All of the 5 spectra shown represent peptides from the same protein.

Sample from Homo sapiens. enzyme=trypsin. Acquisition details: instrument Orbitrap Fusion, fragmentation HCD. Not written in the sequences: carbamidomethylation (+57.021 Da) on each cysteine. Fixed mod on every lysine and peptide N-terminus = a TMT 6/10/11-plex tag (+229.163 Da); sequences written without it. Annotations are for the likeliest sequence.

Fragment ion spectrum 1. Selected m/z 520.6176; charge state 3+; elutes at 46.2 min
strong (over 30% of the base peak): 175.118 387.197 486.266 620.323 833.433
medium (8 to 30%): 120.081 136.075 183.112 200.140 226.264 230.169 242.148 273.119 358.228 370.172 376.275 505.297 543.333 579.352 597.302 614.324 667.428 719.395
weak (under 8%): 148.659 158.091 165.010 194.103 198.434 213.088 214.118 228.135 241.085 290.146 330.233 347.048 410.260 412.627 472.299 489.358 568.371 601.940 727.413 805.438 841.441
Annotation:
m/z 175.118: y1 +R
m/z 290.146: y2 +D
m/z 387.197: y3 +P
m/z 194.103: y3^2
m/z 486.266: y4 +V
m/z 614.324: y5 +Q
m/z 727.413: y6 +L
m/z 358.228: b1 +Q
m/z 505.297: b2 +F
m/z 620.323: b3 +D
m/z 719.395: b4 +V
m/z 833.433: b5 +N
m/z 158.091: y1-NH3
m/z 273.119: y2-NH3
m/z 370.172: y3-NH3
m/z 597.302: y5-NH3
m/z 330.233: a1
m/z 805.438: a5
m/z 200.140: internal NL-CO
m/z 213.088: internal PD
m/z 214.118: internal VN
m/z 228.135: internal NL
m/z 242.148: internal LQ
m/z 120.081: imm(F)
m/z 230.169: tag ion
Ranking: {"QFDVNLQVPDR": "99%"}

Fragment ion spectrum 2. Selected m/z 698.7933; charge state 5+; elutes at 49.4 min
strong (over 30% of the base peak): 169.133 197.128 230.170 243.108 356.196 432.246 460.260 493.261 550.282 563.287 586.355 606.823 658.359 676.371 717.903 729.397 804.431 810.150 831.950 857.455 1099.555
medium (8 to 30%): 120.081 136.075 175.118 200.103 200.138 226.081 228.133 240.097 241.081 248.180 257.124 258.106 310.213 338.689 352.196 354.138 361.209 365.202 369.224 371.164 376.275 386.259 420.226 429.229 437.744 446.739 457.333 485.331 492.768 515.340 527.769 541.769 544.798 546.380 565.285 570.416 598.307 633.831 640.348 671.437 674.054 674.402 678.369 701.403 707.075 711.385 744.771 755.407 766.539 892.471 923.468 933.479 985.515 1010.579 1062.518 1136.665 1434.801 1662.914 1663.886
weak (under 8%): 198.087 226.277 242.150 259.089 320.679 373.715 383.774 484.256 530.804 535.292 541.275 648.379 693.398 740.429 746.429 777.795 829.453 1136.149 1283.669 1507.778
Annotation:
m/z 175.118: y1 +R
m/z 369.224: y3 +PP
m/z 923.468: y8
m/z 1434.801: y11 +PGK
m/z 717.903: y11^2
m/z 831.950: y13^2 +PM
m/z 1010.579: y14^2 +K
m/z 674.054: y14^3
m/z 707.075: y15^3 +V
m/z 744.771: y16^3 +I
m/z 777.795: y17^3 +V
m/z 810.150: y18^3 +P
m/z 361.209: b1 +M
m/z 432.246: b2 +A
m/z 563.287: b3 +M
m/z 676.371: b4 +L
m/z 804.431: b5 +Q
m/z 933.479: b6 +E
m/z 1062.518: b7 +E
m/z 352.196: y3-NH3
m/z 658.359: b4-H2O
m/z 535.292: a3
m/z 648.379: a4
m/z 310.213: internal PVI
m/z 570.416: internal IVK
m/z 586.355: internal KPM
m/z 740.429: internal PMPGK
m/z 766.539: internal PVIVK
m/z 230.170: tag ion
Ranking: {"MAMLQEEPVIVKPMPGKPNTQNPPR": "99%"}

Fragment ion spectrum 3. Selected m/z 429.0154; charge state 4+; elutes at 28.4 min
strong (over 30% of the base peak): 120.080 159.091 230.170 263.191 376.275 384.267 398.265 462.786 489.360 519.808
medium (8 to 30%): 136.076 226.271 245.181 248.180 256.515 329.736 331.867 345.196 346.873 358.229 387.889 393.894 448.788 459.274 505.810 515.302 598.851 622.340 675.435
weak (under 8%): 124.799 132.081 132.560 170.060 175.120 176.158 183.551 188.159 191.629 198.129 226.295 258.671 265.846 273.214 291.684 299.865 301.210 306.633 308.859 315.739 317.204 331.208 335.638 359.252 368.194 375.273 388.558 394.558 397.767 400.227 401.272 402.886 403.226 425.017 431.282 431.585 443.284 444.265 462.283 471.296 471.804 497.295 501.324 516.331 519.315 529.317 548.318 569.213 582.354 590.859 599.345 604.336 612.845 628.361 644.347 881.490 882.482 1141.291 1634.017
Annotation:
m/z 376.275: y1 +K
m/z 489.360: y2 +L
m/z 245.181: y2^2
m/z 675.435: y3 +W
m/z 329.736: b2^2 +KA
m/z 398.265: b3^2 +H
m/z 265.846: b3^3
m/z 462.786: b4^2 +E
m/z 308.859: b4^3
m/z 519.808: b5^2 +N
m/z 346.873: b5^3
m/z 612.845: b6^2 +W
m/z 359.252: y1-NH3
m/z 604.336: b6-NH3^2
m/z 159.091: imm(W)
m/z 230.170: tag ion
Ranking: {"KAHENWLK": "98%"}

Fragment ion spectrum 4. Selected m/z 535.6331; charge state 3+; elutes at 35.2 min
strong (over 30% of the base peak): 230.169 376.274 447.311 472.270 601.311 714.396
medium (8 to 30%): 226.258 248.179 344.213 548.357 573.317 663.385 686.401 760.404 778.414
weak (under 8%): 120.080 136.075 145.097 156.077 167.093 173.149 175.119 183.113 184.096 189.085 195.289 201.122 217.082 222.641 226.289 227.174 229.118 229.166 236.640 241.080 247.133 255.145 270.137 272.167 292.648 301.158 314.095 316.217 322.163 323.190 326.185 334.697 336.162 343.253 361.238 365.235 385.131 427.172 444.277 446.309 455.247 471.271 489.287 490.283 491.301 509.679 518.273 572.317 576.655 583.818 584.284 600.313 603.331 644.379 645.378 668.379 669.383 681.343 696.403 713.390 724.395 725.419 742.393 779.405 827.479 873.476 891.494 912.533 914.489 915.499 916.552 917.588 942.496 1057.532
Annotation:
m/z 376.274: y1 +K
m/z 447.311: y2 +A
m/z 548.357: y3 +T
m/z 663.385: y4 +D
m/z 778.414: y5 +D
m/z 891.494: y6 +L
m/z 344.213: b1 +N
m/z 472.270: b2 +Q
m/z 601.311: b3 +E
m/z 714.396: b4 +I
m/z 827.479: b5 +L
m/z 1057.532: b7 +DD
m/z 645.378: y4-H2O
m/z 323.190: y4-H2O^2
m/z 760.404: y5-H2O
m/z 873.476: y6-H2O
m/z 455.247: b2-NH3
m/z 584.284: b3-NH3
m/z 316.217: a1
m/z 444.277: a2
m/z 573.317: a3
m/z 686.401: a4
m/z 189.085: internal DT-CO
m/z 201.122: internal LD-CO
m/z 217.082: internal DT
m/z 227.174: internal IL
m/z 229.118: internal LD
m/z 230.169: tag ion
Ranking: {"NQEILDDTAK": "99%"}

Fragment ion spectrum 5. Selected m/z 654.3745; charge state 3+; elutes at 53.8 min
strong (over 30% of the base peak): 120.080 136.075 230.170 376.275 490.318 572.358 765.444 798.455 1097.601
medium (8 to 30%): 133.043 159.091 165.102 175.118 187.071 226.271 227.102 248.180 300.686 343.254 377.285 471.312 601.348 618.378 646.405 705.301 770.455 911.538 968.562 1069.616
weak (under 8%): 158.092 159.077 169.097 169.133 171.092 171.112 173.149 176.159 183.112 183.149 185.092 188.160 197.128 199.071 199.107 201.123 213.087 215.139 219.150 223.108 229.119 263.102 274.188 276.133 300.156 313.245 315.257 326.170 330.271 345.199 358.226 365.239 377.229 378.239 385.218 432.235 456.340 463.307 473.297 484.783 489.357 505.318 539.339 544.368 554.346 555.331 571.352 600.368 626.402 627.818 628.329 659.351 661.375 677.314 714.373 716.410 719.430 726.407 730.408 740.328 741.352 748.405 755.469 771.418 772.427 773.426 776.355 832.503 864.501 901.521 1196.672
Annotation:
m/z 376.275: y1 +K
m/z 490.318: y2 +N
m/z 618.378: y3 +Q
m/z 765.444: y4 +F
m/z 343.254: b1 +I
m/z 471.312: b2 +Q
m/z 572.358: b3 +T
m/z 798.455: b5 +PE
m/z 911.538: b6 +L
m/z 968.562: b7 +G
m/z 1097.601: b8 +E
m/z 1196.672: b9 +V
m/z 600.368: y3-H2O
m/z 601.348: y3-NH3
m/z 554.346: b3-H2O
m/z 555.331: b3-NH3
m/z 315.257: a1
m/z 544.368: a3
m/z 770.455: a5
m/z 159.077: internal GE-CO
m/z 171.112: internal LG
m/z 187.071: internal GE
m/z 199.107: internal TP
m/z 201.123: internal EV-CO
m/z 227.102: internal PE
m/z 229.119: internal EV
m/z 276.133: internal FQ
m/z 300.156: internal ELG
m/z 120.080: imm(F)
m/z 230.170: tag ion
Ranking: {"IQTPELGEVFQNK": "99%"}

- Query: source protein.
  Transport and Golgi organization protein 1 homolog (MIA3, Q5JRA6).